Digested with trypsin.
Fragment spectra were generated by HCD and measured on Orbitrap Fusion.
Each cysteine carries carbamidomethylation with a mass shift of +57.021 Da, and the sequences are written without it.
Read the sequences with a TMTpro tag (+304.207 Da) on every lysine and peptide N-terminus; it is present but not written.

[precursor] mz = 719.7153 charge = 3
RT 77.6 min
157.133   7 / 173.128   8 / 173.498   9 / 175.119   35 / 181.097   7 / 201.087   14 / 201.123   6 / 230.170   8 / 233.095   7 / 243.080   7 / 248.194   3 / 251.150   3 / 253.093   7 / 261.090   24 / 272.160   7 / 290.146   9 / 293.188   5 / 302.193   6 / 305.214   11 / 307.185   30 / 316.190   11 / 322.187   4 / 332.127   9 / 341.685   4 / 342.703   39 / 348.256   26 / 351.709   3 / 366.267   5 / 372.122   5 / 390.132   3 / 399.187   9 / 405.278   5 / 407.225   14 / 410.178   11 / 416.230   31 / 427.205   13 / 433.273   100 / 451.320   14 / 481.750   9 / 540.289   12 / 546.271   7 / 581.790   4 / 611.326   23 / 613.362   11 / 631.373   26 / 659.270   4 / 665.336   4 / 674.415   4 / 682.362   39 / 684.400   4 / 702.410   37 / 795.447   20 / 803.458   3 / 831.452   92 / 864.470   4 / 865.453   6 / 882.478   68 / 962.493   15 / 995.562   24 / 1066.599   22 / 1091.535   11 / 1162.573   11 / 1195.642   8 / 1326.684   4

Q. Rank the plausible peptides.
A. QPTAEMEAISLAALHDR (firm, 99%)

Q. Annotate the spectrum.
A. internal IS-CO = 173.128 | y1 = 175.119 | internal AE = 201.087 | internal IS = 201.123 | internal EM-CO = 233.095 | internal EM-H2O = 243.080 | internal LH = 251.150 | internal HD = 253.093 | internal EM = 261.090 | internal AIS = 272.160 | y2 = 290.146 | intact tag = 305.214 | internal ALH = 322.187 | internal AEM = 332.127 | y6(2+) = 341.685 | internal EME-H2O = 372.122 | internal EME = 390.132 | internal PTAE = 399.187 | a1 = 405.278 | y3-NH3 = 410.178 | y3 = 427.205 | b1 = 433.273 | y4 = 540.289 | y5 = 611.326 | b3-H2O = 613.362 | b3 = 631.373 | internal PTAEME = 659.270 | y6-NH3 = 665.336 | a4 = 674.415 | y6 = 682.362 | b4-H2O = 684.400 | b4 = 702.410 | y7 = 795.447 | a5 = 803.458 | b5 = 831.452 | y8-H2O = 864.470 | y8-NH3 = 865.453 | y8 = 882.478 | b6 = 962.493 | y9 = 995.562 | y10 = 1066.599 | b7 = 1091.535 | b8 = 1162.573 | y11 = 1195.642 | y12 = 1326.684

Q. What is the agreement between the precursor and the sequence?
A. Theory gives m/z 719.7146; the error is then +0.9 ppm.

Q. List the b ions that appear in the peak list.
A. b1, b3, b4, b5, b6, b7 and b8.

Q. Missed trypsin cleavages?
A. Zero missed sites.